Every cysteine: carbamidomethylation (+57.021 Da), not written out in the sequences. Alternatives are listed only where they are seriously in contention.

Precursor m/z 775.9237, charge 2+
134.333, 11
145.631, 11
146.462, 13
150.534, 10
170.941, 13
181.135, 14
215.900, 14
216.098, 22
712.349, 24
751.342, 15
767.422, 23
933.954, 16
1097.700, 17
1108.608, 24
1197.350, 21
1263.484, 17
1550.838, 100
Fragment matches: 1550.838 [parent], 1108.608 [y10], 767.422 [parent-NH3(2+)], 216.098 [b2], 751.342 [b7]
Call: TNNLGNHVVIARDK - 60%

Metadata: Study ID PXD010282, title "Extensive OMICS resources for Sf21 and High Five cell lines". Species listed for the study: Spodoptera frugiperda and Trichoplusia ni. Conditions of this sample: strain: High Five; material: cells; extract: tryptic peptides, high pH reversed-phase prefractionated; method: MaxQuant Andromeda peak list, HCD FTMS. For digestion, trypsin was used. Processing: isotope clusters collapsed and converted to charge 1; other peaks left as measured.